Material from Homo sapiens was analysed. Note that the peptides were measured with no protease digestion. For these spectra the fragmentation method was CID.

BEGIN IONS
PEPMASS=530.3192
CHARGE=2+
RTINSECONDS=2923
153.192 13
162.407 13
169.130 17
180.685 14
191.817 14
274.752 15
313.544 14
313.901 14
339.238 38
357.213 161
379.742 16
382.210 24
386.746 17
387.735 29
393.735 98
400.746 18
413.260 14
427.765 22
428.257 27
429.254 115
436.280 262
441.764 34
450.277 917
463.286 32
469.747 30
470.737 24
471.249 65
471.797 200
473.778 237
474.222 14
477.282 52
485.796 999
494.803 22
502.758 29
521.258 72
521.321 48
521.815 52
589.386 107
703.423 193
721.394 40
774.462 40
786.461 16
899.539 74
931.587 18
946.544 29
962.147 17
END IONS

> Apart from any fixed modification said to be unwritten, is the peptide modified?
Negative.

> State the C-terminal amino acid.
Alanine, written A.

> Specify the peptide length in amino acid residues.
10 amino acid residues.

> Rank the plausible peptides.
IPKHINPVAA 99%

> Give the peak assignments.
y4 at 357.213, y5 +N at 471.249, y7 +HI at 721.394, y9 +PK at 946.544, y9 2+ at 473.778, b3 +IPK at 339.238, b5 +HI at 589.386, b6 +N at 703.423, b7 2+ +P at 400.746, b8 +V at 899.539, b8 2+ at 450.277, b9 2+ +A at 485.796, b8-NH3 2+ at 441.764, b9-NH3 2+ at 477.282, parent-H2O 2+ at 521.321, int(NPVA) at 382.210

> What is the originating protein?
Serine/threonine-protein kinase PLK1 (PLK1, P53350), residues 270 to 279.

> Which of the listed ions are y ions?
y4, y5, y7 and y9.